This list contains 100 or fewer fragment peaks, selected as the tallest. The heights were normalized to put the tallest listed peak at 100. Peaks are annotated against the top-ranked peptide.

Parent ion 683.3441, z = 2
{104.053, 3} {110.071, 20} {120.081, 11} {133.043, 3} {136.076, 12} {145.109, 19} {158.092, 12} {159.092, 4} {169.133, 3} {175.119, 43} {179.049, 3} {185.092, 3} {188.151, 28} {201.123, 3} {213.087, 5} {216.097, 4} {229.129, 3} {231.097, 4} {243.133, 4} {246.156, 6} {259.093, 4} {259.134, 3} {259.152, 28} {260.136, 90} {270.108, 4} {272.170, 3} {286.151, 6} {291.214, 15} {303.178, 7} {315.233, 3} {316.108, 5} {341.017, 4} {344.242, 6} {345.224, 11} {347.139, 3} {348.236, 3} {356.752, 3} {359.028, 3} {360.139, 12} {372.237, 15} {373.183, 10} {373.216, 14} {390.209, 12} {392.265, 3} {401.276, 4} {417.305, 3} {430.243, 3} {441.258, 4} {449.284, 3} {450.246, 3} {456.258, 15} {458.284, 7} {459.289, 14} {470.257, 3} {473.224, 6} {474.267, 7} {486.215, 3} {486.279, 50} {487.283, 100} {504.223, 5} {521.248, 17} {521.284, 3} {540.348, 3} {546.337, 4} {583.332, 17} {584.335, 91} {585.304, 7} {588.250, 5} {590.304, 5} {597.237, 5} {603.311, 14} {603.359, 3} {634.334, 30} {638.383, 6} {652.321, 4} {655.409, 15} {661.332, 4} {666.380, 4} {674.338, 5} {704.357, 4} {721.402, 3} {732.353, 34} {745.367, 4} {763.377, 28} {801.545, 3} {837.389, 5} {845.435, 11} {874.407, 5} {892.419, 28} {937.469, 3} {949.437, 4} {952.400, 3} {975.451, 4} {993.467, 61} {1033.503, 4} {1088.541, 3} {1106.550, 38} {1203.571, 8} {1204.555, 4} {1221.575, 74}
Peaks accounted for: 175.119 -> y1; 246.156 -> y2; 303.178 -> y3; 390.209 -> y4; 521.248 -> y5; 634.334 -> y6; 763.377 -> y7; 892.419 -> y8; 993.467 -> y9; 1106.550 -> y10; 260.136 -> b1; 373.216 -> b2; 474.267 -> b3; 603.311 -> b4; 732.353 -> b5; 845.435 -> b6; 158.092 -> y1-NH3; 229.129 -> y2-NH3; 286.151 -> y3-NH3; 373.183 -> y4-NH3; 504.223 -> y5-NH3; 745.367 -> y7-H2O; 874.407 -> y8-H2O; 975.451 -> y9-H2O; 1088.541 -> y10-H2O; 456.258 -> b3-H2O; 585.304 -> b4-H2O; 345.224 -> a2; 704.357 -> a5; 674.338 -> p-H2O++; 213.087 -> internal TE-H2O; 216.097 -> internal SGA; 231.097 -> internal TE; 243.133 -> internal EI; 259.093 -> internal EE; 347.139 -> internal MSGA; 360.139 -> internal TEE; 473.224 -> internal ITEE; 104.053 -> immonium M; 145.109 -> cleaved tag
Match: [+144.1021]-DITEEIMSGAR
Confidence: firm
Mods: an iTRAQ 4-plex tag on the N-terminus | Mass error: +0.6 ppm | Bond coverage: 10 of 10 | Protein's organism: Mus musculus

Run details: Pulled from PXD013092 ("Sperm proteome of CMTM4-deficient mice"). Origin (species): Mus musculus. Sample conditions: material: sperm; itraq mix: Cmtm4 knockout and wild type. Digestion protease: trypsin. Tandem mass spectra were obtained on Q Exactive.